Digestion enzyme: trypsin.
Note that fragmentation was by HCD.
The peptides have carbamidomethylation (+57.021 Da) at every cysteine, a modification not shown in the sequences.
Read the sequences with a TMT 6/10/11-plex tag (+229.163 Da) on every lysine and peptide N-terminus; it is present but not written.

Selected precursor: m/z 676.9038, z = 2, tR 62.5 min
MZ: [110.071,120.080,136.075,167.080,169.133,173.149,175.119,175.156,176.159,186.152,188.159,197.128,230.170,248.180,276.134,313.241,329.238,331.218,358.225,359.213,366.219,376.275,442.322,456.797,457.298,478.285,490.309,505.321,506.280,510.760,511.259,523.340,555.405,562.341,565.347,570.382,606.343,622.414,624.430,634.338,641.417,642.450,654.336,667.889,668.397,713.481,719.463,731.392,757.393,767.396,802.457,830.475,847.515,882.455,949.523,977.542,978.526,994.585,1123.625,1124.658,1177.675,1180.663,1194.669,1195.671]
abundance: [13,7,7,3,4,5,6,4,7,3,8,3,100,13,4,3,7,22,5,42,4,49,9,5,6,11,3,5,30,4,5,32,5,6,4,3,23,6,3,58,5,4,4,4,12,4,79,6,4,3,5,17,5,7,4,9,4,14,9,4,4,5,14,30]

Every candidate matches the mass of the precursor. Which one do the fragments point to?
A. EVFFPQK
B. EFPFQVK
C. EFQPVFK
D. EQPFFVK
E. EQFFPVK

It's C: EFQPVFK. Matched b and y ions: 4 for A, 6 for B, 12 for C, 6 for D and 6 for E.

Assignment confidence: near certain, 99%
Labelled peaks:
- 120.080: imm F
- 169.133: PV-CO internal
- 197.128: PV internal
- 230.170: whole tag
- 276.134: FQ internal
- 331.218: a1
- 359.213: b1
- 376.275: y1
- 478.285: a2
- 506.280: b2
- 523.340: y2
- 606.343: a3
- 622.414: y3
- 634.338: b3
- 667.889: precursor-H2O++
- 668.397: precursor-NH3++
- 719.463: y4
- 731.392: b4
- 830.475: b5
- 847.515: y5
- 977.542: b6
- 994.585: y6